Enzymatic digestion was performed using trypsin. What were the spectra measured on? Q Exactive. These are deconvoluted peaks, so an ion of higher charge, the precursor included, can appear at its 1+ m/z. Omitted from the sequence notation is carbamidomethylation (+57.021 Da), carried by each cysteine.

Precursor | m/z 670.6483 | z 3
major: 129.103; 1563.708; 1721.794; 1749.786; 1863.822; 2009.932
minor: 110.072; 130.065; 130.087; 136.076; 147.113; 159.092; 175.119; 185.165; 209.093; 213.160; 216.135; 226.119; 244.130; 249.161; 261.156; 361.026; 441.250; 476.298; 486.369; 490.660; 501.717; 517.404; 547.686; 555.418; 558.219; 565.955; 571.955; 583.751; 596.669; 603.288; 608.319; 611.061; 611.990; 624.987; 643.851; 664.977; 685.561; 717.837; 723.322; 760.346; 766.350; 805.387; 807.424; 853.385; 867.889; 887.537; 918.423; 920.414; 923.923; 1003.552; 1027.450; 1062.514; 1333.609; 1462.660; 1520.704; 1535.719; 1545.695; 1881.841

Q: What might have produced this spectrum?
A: YIRENEDRQEETWNK
Est. probability: 0.99

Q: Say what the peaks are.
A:
129.10  y1-H2O
130.09  y1-NH3
136.08  immonium Y
147.11  y1
159.09  immonium W
244.13  y2-NH3
249.16  a2
261.16  y2
603.29  y9²⁺
664.98  precursor-NH3³⁺
723.32  b11-NH3²⁺
805.39  b6
920.41  b7
1333.61  b10
1462.66  b11
1535.72  a12
1545.70  b12-H2O
1563.71  b12
1721.79  a13
1749.79  b13
1863.82  b14
2009.93  precursor

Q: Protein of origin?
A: 73 kDa paraflagellar rod protein (PFRC, Q26789), residues 311 to 325.

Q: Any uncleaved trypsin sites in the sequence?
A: Yes, 2: after R3 and R8.

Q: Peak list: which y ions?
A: y1, y2 and y9.